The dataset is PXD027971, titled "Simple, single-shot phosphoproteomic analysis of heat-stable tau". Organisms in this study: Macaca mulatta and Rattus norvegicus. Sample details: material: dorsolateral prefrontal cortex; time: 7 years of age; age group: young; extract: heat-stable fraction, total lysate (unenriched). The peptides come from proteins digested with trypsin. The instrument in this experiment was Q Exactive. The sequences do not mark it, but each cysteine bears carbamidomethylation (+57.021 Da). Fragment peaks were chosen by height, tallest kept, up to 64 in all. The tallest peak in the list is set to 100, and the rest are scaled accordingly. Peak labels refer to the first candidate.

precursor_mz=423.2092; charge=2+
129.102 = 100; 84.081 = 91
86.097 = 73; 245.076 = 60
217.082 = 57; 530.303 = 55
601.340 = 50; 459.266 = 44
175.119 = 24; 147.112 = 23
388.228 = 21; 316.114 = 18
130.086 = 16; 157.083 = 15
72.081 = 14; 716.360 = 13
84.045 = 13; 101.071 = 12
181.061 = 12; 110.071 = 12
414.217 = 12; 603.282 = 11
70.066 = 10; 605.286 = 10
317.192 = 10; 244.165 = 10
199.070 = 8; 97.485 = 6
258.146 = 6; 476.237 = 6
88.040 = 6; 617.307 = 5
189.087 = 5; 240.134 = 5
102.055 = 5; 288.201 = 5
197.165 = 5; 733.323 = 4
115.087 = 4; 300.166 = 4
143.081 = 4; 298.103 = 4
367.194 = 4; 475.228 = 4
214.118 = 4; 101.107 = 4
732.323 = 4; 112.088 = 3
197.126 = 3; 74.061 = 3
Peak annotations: 175.119 [y1] | 317.192 [y3] | 388.228 [y4] | 459.266 [y5] | 530.303 [y6] | 601.340 [y7] | 245.076 [b2] | 316.114 [b3] | 300.166 [y3-NH3] | 298.103 [b3-H2O] | 88.040 [a1] | 217.082 [a2] | 214.118 [int AAA] | 84.045 [imm(E-H2O)] | 102.055 [imm(E)] | 112.088 [imm(R-NH3)]
Suggested sequence: DEAAAAAAR
Conf.: confident
Monoisotopic mass: 844.4039 Da | Error: -0.1 ppm | Intensity explained: 42% | Bonds covered: 6 of 8 | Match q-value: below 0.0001 | Taxon: Macaca mulatta | Residues whose order the peaks leave open: D1-E2